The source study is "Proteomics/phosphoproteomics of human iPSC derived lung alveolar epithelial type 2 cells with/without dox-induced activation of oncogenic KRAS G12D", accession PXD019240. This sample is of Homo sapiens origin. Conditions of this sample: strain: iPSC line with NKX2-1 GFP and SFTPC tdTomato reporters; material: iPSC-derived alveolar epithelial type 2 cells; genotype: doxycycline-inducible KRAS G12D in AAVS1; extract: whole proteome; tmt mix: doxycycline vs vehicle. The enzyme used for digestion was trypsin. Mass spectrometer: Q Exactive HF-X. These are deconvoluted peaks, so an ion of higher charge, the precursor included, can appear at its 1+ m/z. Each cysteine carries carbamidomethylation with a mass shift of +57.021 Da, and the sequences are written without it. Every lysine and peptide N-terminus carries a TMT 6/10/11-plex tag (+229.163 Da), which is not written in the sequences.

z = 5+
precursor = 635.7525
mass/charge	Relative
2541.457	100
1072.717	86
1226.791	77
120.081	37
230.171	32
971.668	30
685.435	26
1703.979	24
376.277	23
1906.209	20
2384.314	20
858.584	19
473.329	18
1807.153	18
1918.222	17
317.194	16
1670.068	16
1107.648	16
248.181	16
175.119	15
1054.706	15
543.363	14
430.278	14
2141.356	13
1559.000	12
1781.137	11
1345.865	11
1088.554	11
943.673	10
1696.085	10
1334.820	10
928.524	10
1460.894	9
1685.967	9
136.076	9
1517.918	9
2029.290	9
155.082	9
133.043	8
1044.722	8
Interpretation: KLASLTPGFSGADVANVCNEAALIAAR
Confidence: near certain
Modifications: only the fixed ones
Error: -0.4 ppm
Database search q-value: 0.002
From protein: Mitochondrial inner membrane m-AAA protease component AFG3L2 (AFG3L2, Q9Y4W6)
Taxon: Homo sapiens
Residues the ladder does not order: K1-S4, P7-G8, F9-S10, A12-D13, V14-V17, N19-E20
Explained peaks: 175.12 y1, 317.19 y3, 430.28 y4, 543.36 y5, 685.44 y7, 928.52 y9, 1088.55 y10, 858.58 b4, 971.67 b5, 1072.72 b6, 1226.79 b8, 1460.89 b10, 1517.92 b11, 1703.98 b13, 1054.71 b6-H2O, 1685.97 b13-H2O, 943.67 a5, 1044.72 a6, 155.08 int. PG, 120.08 Imm-F, 133.04 Imm-C(cam), 230.17 whole tag